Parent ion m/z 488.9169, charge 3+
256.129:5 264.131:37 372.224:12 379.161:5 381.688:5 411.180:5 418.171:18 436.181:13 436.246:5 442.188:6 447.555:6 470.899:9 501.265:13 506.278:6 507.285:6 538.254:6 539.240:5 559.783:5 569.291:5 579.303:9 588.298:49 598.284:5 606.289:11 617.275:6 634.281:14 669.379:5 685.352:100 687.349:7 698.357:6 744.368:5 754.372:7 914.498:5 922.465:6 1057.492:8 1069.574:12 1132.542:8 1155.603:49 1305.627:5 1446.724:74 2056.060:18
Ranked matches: {"(-17.03)-QTPSGPTKPSEGPAK": 0.99}
Molecular formula: C63H101N17O23
Bonds covered: 7 of 14
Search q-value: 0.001
Protein: Leiomodin-1 (LMOD1, P29536)
Position in protein: 294-308
Organism: Homo sapiens
Observed mass: 1463.729 Da
Identified fragments: y4 at 372.224 | y5 +E at 501.265 | y6 +S at 588.298 | y7 +P at 685.352 | y9 +TK at 914.498 | y10++ +P at 506.278 | y12 +SG at 1155.603 | b4-H2O at 379.161 | b5-H2O at 436.181 | b7-H2O at 634.281 | b8-H2O++ at 381.688 | b11-H2O++ at 538.254 | int(GPT) at 256.129

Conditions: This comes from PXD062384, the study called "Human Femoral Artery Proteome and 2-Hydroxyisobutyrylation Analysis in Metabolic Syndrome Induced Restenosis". Sample species: Homo sapiens. The peptides come from proteins digested with trypsin. Data were collected on timsTOF Pro. Fragment peaks have been charge-reduced to 1+ wherever their charge could be determined.